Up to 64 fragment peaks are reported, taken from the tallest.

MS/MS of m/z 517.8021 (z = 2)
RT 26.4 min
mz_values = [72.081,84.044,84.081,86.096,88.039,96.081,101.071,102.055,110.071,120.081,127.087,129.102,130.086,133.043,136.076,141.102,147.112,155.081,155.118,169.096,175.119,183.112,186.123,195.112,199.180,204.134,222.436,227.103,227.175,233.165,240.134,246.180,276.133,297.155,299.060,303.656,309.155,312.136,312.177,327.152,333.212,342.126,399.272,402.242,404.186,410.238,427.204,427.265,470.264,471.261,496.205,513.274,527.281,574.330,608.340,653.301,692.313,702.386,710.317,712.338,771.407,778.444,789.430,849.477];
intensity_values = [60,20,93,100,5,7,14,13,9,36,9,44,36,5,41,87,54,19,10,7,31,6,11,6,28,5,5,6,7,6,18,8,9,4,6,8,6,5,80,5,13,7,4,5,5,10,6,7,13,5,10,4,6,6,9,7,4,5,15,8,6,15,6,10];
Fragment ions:
y1 +K	147.11
y2 +V	246.18
y3 +S	333.21
y5 +FQ	608.34
y7 +GI	778.44
y8 +A	849.48
b4	427.27
b5 +F	574.33
b6 +Q	702.39
b7 +S	789.43
y1-H2O	129.10
y1-NH3	130.09
b2-NH3	240.13
b3-NH3	297.16
b4-NH3	410.24
b7-H2O	771.41
a4	399.27
imm(V)	72.08
imm(Q-NH3)	84.04
imm(K-NH3)	84.08
imm(L/I)	86.10
imm(Q)	101.07
imm(F)	120.08
Best candidate: K(cam)AGIFQSVK
Posterior probability: 85%
Next best: something else (15%)
Modifications: carbamidomethylation on K1 | Formula: C47H79N13O13 | Calculated mass: 1033.5920 Da | Mass error: -2.3 ppm | Intensity explained: 52% | Bonds covered: 7 of 8 | Protein match: Cytochrome c oxidase subunit 6C (COX6C, P09669) | Location: 67-75 | Species: Homo sapiens | Measured neutral mass: 1033.590 Da

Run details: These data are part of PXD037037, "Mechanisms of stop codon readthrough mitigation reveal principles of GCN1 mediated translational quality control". Species in the dataset: Caenorhabditis elegans and Homo sapiens. Proteolysis was carried out with trypsin. Run on Q Exactive HF, fragmented with HCD.